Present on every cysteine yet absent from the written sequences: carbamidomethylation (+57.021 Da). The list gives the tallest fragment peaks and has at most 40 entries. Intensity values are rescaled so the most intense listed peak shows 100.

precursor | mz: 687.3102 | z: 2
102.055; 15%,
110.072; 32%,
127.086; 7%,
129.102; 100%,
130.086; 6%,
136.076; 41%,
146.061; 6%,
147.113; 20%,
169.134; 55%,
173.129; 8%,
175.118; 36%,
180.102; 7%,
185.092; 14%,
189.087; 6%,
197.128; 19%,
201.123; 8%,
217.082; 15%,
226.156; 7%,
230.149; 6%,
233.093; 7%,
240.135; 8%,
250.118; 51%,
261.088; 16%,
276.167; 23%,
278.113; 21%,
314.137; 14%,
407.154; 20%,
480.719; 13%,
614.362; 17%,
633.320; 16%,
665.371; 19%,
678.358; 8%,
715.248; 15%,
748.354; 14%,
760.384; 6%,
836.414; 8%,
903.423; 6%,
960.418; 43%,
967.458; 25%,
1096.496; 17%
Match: NYEMMEAEKTK, 90%
Precursor mass error: +4.0 ppm | Explained intensity: 44% | Cleavages seen: 4 of 10 | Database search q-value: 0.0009 | Order taken from the database: N1-Y2, M5-T10
Ions assigned: 147.11 -> y1+; 836.41 -> y7+; 967.46 -> y8+; 1096.50 -> y9+; 278.11 -> b2+; 407.15 -> b3+; 129.10 -> y1-H2O+; 130.09 -> y1-NH3+; 230.15 -> y2-H2O+; 261.09 -> b2-NH3+; 250.12 -> a2+; 102.06 -> Imm-E; 136.08 -> Imm-Y

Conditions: Sample origin: Dreissena polymorpha. Enzymatic digestion was performed using trypsin. Spectra were acquired on Q Exactive.